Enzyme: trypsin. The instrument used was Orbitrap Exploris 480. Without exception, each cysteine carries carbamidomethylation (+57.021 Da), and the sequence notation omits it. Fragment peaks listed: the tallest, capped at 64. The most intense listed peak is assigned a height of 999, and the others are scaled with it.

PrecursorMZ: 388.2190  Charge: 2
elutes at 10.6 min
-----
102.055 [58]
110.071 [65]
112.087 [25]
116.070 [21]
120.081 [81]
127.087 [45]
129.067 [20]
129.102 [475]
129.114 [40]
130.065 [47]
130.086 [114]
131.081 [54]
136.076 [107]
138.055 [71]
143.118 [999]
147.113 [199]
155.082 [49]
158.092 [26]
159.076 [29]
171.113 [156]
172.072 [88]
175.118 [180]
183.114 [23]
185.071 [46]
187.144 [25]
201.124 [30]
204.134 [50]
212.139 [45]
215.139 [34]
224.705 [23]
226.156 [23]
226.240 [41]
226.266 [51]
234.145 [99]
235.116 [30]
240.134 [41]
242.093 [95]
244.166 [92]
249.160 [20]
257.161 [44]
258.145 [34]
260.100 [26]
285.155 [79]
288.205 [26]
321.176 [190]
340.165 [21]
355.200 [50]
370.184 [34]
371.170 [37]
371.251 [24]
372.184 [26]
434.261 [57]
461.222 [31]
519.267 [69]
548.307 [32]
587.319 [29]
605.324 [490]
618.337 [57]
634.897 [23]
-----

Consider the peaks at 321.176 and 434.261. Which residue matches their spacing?
They sit 113.085 apart, and that matches leucine or isoleucine (L/I) (residue mass 113.084).

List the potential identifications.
{"GLGNISSK": 0.99}

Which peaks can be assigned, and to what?
143.118 [a2] | 605.324 [y6] | 129.102 [y1-18] | 147.113 [y1] | 321.176 [y3] | 171.113 [b2] | 130.086 [y1-17] | 234.145 [y2] | 172.072 [internal GN] | 285.155 [internal LGN] | 434.261 [y4] | 548.307 [y5] | 201.124 [internal IS] | 587.319 [y6-18] | 372.184 [internal GNIS] | 183.114 [internal IS-18]

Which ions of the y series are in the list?
y1, y2, y3, y4, y5 and y6.

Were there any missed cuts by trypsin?
No.

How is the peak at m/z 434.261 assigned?
m/z 434.261 is identified as y4, representing the last 4 residues (ISSK), charge 1+.